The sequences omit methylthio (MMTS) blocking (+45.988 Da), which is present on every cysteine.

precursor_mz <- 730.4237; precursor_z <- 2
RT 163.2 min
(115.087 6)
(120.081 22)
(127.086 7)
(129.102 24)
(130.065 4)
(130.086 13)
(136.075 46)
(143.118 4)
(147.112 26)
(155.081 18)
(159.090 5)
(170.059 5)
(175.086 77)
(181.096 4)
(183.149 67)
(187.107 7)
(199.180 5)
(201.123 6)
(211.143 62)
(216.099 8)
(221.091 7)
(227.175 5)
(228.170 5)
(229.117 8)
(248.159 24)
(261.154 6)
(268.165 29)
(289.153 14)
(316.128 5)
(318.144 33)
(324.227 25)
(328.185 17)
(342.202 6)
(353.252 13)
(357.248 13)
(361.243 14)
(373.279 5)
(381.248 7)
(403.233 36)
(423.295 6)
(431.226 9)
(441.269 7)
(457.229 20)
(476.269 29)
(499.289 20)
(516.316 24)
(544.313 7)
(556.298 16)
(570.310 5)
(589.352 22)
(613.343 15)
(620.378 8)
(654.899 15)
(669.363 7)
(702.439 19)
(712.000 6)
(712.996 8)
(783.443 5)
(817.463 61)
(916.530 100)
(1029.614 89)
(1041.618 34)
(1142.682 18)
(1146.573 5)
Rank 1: YGPLLVDIIDITK (confidence 0.99)
Calculated mass: 1458.8334 Da
Matched intensity: 71%
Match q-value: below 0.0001
Source protein: Phosphoglucomutase 2 (PGM2, P37012)
Species: Saccharomyces cerevisiae
Neutral mass: 1458.833 Da
Residues the ladder does not order: Y1-G2
Interpreted peaks:
ion	m/z
int. GP-CO	127.086
y1-H2O	129.102
y1-NH3	130.086
imm. Y	136.075
y1	147.112
int. GP	155.081
int. PL-CO	183.149
int. LL-CO	199.180
int. DI-CO	201.123
int. PL	211.143
b2	221.091
int. LL	227.175
int. DI	229.117
y2	248.159
int. GPL	268.165
b3	318.144
int. PLL	324.227
int. LVD	328.185
int. DII	342.202
y3	361.243
int. GPLL	381.248
a4	403.233
int. PLLV	423.295
b4	431.226
int. LLVD	441.269
int. DIID	457.229
y4	476.269
a5	516.316
b5	544.313
y5	589.352
y11 2+	620.378
y6	702.439
y7	817.463
y8	916.530
y9	1029.614

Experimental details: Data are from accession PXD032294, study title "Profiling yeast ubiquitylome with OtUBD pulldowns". Sample organism: Saccharomyces cerevisiae. Sample conditions: material: whole cell lysate, affinity pulldown eluate; medium: YPD; time: mid-exponential phase. The peptides come from proteins digested with trypsin. Spectra from Q Exactive.